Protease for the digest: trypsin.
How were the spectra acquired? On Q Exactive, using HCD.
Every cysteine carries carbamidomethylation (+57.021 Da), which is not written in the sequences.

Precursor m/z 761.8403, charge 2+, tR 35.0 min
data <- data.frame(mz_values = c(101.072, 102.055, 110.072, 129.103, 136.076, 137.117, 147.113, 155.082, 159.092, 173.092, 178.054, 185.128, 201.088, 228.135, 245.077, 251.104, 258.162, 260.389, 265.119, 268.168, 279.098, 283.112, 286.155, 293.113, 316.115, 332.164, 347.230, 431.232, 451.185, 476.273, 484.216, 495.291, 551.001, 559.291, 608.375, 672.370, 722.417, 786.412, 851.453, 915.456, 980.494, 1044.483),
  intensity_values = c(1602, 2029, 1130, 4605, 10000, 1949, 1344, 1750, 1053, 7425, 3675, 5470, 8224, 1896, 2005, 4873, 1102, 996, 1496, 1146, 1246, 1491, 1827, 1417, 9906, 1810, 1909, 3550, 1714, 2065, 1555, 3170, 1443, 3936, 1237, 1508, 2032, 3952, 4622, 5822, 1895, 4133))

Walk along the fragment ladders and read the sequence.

Precursor: m/z 761.8403; charge: 2+; neutral mass: 1521.666 Da.

y series, read from the C-terminus, starting from water plus a proton (19.018):
y1 185.128: +166.110 = R(+10.01)
y2 332.164: +147.036 = M(+15.99)
y3 431.232: +99.068 = V
y4 559.291: +128.059 = Q
y5 672.370: +113.079 = L/I
y6 786.412: +114.042 = N
y7 915.456: +129.044 = E
y8 1044.483: +129.027 = E
Intact peptide (MH+) less the final y ion: 478.19 = a stretch of undetermined residues

For the b series, read from the N-terminus and start from a proton (1.007):
b2 201.088: +200.081 = a gap, perhaps A + E
b3 316.115: +115.027 = D

Across the two ladders, b 316.115 to the complement of y 1044.483: 163.08 = Y

So far the sequence reads {200.081}DYEENLQVM[Oxidation]R[Label:13C(6)15N(4)], with masses in place of the unread parts. Any L could be I.

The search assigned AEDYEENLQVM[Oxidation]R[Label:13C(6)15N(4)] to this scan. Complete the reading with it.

The gap of 200.081 is AE, calculated 200.080.
Whole peptide: calculated 1521.664 Da, measured 1521.666.

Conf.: very high
Peak annotations:
m/z 185.128: y1 +R[Label:13C(6)15N(4)]
m/z 332.164: y2 +M[Oxidation]
m/z 431.232: y3 +V
m/z 559.291: y4 +Q
m/z 672.370: y5 +L
m/z 786.412: y6 +N
m/z 915.456: y7 +E
m/z 1044.483: y8 +E
m/z 201.088: b2 +AE
m/z 316.115: b3 +D
m/z 495.291: y4-CH4SO
m/z 608.375: y5-CH4SO
m/z 722.417: y6-CH4SO
m/z 173.092: a2
m/z 228.135: int. NL
m/z 245.077: int. ED
m/z 251.104: int. DY-CO
m/z 265.119: int. YE-CO
m/z 279.098: int. DY
m/z 293.113: int. YE
m/z 101.072: imm(Q)
m/z 102.055: imm(E)
m/z 136.076: imm(Y)